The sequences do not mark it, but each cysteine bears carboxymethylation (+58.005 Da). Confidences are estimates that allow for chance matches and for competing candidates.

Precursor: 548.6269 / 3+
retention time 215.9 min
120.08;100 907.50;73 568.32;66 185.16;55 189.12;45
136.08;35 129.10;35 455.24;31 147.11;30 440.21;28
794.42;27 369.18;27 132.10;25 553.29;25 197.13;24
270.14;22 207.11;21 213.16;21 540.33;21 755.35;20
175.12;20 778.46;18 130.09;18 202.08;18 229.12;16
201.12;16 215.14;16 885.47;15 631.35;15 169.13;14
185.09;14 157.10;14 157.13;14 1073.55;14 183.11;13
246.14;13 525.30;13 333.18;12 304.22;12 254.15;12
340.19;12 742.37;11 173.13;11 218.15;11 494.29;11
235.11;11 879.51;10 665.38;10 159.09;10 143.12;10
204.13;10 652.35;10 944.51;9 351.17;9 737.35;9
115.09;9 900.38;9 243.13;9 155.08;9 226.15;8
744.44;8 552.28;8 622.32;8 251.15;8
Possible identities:
* VPSSTVEEALHSFLK [0.99]
Explained intensity: 25%; Cleavages seen: 8 of 14; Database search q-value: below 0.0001; Protein: Regulator of microtubule dynamics protein 2 (RMDN2, A0A5F4W7Q5); Residues: 495-509; Observed mass: 1642.859 Da
Marked peaks: y1 = 147.11, y3^2+ = 204.13, y4 = 494.29, y5 = 631.35, y6 = 744.44, y8 = 944.51, y9 = 1073.55, b2 = 197.13, y1-H2O = 129.10, y1-NH3 = 130.09, b6-H2O = 553.29, a2 = 169.13, immonium F = 120.08

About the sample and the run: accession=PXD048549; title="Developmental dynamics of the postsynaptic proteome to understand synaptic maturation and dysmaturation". The study covers Callithrix jacchus and Mus musculus. The sample: health: normal; time: adult; extract: postsynaptic density fraction. Digestion protease: trypsin. The instrument was Q Exactive HF-X, and the fragmentation method was HCD.